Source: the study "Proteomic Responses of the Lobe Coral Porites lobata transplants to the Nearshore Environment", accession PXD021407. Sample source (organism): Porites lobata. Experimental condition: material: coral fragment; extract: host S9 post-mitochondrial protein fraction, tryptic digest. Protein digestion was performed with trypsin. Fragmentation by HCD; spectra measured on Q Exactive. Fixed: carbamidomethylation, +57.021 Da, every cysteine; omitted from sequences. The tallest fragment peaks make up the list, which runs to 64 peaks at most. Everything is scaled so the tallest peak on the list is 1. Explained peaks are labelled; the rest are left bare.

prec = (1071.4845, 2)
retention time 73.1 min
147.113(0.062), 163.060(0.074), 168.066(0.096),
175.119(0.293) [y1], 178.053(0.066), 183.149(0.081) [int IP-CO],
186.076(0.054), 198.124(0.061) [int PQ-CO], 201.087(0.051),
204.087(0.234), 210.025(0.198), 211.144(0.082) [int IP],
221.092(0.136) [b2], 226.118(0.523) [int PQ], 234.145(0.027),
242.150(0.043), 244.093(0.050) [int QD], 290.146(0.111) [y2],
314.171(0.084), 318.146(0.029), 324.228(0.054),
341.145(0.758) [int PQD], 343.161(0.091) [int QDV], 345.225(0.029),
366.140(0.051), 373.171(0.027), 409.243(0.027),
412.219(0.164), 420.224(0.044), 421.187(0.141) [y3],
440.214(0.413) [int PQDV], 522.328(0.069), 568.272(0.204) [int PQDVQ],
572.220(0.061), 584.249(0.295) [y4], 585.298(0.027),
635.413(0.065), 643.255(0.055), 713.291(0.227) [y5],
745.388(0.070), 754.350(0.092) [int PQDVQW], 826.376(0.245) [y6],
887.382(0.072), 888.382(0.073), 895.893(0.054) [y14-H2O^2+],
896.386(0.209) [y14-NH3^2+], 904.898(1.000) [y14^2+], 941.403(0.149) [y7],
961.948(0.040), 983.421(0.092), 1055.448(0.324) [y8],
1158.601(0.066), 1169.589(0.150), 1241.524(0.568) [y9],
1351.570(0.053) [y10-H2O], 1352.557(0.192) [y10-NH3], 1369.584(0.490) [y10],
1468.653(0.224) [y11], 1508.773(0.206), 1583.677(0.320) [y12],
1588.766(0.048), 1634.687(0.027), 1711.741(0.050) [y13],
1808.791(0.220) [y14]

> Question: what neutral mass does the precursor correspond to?
It is 2140.954 Da, since (m/z − 1.00728) × 2 gives that value.

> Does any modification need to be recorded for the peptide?
No, nothing to report.

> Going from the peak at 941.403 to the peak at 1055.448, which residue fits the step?
Subtraction gives 114.045, which matches the residue mass of asparagine (N) (114.043).

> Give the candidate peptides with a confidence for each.
YGIPQDVQWNDIEYMDR
Confidence: 99%

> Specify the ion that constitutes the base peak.
For m/z 904.898, the assignment is y14^2+: the last 14 residues (PQDVQWNDIEYMDR), charge 2+.

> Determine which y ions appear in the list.
y1, y2, y3, y4, y5, y6, y7, y8, y9, y10, y11, y12, y13 and y14.